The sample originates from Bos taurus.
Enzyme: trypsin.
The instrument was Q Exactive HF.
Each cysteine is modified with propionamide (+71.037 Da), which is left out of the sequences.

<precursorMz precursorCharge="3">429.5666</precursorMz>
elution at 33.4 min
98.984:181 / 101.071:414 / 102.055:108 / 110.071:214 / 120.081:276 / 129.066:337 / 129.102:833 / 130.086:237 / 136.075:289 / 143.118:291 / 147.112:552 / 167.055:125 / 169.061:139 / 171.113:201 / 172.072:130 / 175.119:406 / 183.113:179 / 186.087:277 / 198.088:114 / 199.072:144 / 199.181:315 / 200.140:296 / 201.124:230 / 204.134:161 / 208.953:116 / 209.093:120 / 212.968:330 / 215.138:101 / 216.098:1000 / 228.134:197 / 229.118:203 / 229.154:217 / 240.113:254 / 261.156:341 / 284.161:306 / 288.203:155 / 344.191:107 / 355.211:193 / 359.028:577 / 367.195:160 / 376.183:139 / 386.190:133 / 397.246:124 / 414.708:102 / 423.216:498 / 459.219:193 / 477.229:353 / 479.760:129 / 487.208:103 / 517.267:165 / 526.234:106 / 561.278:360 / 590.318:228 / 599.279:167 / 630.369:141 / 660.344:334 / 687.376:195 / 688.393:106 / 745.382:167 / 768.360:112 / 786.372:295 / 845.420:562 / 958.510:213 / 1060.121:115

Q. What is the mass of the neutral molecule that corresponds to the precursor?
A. 1285.678 Da = 3 × (m/z − 1.00728).

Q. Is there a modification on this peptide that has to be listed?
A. None to report.

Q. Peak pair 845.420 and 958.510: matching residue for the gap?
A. Difference 113.090, in line with leucine or isoleucine (L/I) (residue mass 113.084).

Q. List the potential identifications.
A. TNILGQVGHGYK
ID confidence: 99%

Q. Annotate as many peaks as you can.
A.
101.071: Q immonium
110.071: H immonium
129.102: y1-H2O
130.086: y1-NH3
136.075: Y immonium
147.112: y1
198.088: b2-H2O
199.072: b2-NH3
216.098: b2
367.195: y3
386.190: y7-NH3(2+)
414.708: y8-NH3(2+)
423.216: y8(2+)
479.760: y9(2+)
561.278: y5
660.344: y6
845.420: y8
958.510: y9